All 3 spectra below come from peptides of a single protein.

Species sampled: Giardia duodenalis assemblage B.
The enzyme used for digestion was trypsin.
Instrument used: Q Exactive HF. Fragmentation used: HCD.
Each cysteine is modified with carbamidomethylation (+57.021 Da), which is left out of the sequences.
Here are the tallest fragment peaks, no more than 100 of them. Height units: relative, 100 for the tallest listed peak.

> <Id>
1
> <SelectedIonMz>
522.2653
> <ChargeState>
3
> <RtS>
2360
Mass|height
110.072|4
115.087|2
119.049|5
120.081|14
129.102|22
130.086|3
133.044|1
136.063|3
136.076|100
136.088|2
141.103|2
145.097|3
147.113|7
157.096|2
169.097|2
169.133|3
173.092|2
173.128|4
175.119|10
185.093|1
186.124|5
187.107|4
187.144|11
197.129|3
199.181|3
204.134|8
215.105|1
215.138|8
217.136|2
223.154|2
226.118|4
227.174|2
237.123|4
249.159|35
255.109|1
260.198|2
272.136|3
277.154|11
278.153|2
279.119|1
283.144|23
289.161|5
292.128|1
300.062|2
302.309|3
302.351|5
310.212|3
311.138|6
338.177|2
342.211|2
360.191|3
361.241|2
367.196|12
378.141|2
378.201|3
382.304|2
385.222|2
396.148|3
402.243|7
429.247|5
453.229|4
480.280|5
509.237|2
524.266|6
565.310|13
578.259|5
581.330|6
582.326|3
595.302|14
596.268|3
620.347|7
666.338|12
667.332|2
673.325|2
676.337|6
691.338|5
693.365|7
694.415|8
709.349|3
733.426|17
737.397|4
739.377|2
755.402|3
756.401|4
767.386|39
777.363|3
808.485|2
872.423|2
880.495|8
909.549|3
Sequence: EEHISLYQYLNR
Estimated confidence: secure, 99%
Assigned peaks: Imm-H 110.07, Imm-Y 136.08, y1+ 175.12, y2-NH3+ 272.14, y2+ 289.16, b3-H2O+ 378.14, y3-NH3+ 385.22, b3+ 396.15, y3+ 402.24, b4+ 509.24, y4+ 565.31, b5-H2O+ 578.26, b5+ 596.27, y5-NH3+ 676.34, b6-H2O+ 691.34, y5+ 693.37, b6+ 709.35, b7+ 872.42
Probable co-eluting peptide: YLTAAAMFR, charge 2, m/z 522.27; its peaks: b2+ 277.15, b3+ 378.20, y3+ 453.23, y4+ 524.27, y5+ 595.30, y6+ 666.34, y7+ 767.39

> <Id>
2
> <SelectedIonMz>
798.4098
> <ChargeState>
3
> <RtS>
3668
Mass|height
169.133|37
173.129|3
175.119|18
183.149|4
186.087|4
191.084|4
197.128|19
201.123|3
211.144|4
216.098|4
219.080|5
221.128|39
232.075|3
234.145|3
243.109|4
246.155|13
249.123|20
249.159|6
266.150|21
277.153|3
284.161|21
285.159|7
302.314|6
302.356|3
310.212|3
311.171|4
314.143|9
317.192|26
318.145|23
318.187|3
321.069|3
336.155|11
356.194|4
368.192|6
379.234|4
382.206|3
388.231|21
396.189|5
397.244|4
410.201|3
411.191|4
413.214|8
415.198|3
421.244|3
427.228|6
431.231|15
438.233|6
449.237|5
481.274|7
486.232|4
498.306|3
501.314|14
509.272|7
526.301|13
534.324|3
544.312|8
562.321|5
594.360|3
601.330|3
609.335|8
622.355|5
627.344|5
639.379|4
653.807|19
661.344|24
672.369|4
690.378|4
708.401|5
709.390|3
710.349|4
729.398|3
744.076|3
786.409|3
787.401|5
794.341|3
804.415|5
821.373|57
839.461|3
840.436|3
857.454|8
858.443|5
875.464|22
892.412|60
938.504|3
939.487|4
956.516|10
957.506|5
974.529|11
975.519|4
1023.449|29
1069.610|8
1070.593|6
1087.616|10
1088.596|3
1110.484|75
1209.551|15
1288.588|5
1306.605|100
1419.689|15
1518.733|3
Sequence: TFSILGANAVLPVSMACCLAAAR
Estimated confidence: secure, 99%
Assigned peaks: internal PV-CO 169.13, internal SI-CO 173.13, y1+ 175.12, internal LP-CO 183.15, internal AN 186.09, internal SM-CO 191.08, internal PV 197.13, internal SI 201.12, internal LP 211.14, internal SM 219.08, a2+ 221.13, internal AC 232.08, internal GAN 243.11, y2+ 246.16, b2+ 249.12, internal PVS-H2O 266.15, internal PVS 284.16, internal VLP 310.21, internal GANA 314.14, y3+ 317.19, b3-H2O+ 318.15, internal CC 321.07, b3+ 336.16, internal LGAN 356.19, y4+ 388.23, internal LPVS 397.24, y7++ 411.19, internal PVSM 415.20, a4+ 421.24, b4-H2O+ 431.23, b4+ 449.24, y5+ 501.31, a5+ 534.32, b5-H2O+ 544.31, b5+ 562.32, b6-H2O+ 601.33, y12++ 653.81, y6+ 661.34, b7-H2O+ 672.37, b7+ 690.38, y13++ 710.35, b8-H2O+ 786.41, b8-NH3+ 787.40, y7+ 821.37, b9-H2O+ 857.45, b9-NH3+ 858.44, b9+ 875.46, y8+ 892.41, b10-H2O+ 956.52, b10-NH3+ 957.51, b10+ 974.53, y9+ 1023.45, b11-H2O+ 1069.61, b11-NH3+ 1070.59, b11+ 1087.62, y10+ 1110.48, y11+ 1209.55, y12-H2O+ 1288.59, y12+ 1306.61, y13+ 1419.69

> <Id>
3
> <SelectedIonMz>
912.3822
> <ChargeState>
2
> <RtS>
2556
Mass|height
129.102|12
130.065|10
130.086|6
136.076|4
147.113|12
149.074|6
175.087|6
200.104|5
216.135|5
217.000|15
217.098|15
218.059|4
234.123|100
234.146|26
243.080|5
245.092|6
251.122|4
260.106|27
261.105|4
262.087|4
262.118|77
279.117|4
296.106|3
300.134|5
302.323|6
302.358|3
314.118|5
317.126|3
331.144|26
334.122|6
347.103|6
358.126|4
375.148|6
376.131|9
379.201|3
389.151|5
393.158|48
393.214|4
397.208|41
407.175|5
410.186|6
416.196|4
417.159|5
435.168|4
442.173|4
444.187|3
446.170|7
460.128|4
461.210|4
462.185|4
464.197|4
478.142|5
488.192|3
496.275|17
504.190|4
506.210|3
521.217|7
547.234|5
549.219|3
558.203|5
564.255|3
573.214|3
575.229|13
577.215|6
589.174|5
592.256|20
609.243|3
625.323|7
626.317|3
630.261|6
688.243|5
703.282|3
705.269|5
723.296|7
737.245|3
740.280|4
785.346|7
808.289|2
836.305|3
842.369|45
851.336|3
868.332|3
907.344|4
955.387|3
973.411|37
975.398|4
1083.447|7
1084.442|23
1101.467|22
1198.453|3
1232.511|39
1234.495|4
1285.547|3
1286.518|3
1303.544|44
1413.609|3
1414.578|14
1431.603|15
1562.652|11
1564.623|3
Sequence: NFMQAMQMGCEVYSK
Estimated confidence: secure, 99%
Assigned peaks: y1-H2O+ 129.10, y1-NH3+ 130.09, Imm-Y 136.08, y1+ 147.11, internal QA 200.10, y2-H2O+ 216.14, internal GC 218.06, a2+ 234.12, y2+ 234.15, b2-NH3+ 245.09, internal FM-CO 251.12, internal MQ 260.11, b2+ 262.12, internal FM 279.12, internal QMG 317.13, internal MQA 331.14, internal GCE 347.10, b3-H2O+ 375.15, b3-NH3+ 376.13, y3-H2O+ 379.20, internal CEV 389.15, b3+ 393.16, y3+ 397.21, internal FMQ 407.18, internal GCEV 446.17, internal MQAM 462.19, internal MGCE 478.14, y4+ 496.28, b4-NH3+ 504.19, b4+ 521.22, a5+ 564.26, b5-NH3+ 575.23, b5+ 592.26, y5+ 625.32, b6+ 723.30, y6+ 785.35, y7+ 842.37, y8+ 973.41, y9-NH3+ 1084.44, y9+ 1101.47, y10+ 1232.51, y11-H2O+ 1285.55, y11-NH3+ 1286.52, y11+ 1303.54, y12-H2O+ 1413.61, y12-NH3+ 1414.58, y12+ 1431.60, y13+ 1562.65

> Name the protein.
phosphopyruvate hydratase (QR46_0277, A0A132P053).

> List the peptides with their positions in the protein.
TFSILGANAVLPVSMACCLAAAR (106-128), EEHISLYQYLNR (129-140), NFMQAMQMGCEVYSK (189-203).

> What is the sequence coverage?
They account for 50 of the protein's 445 residues (11%).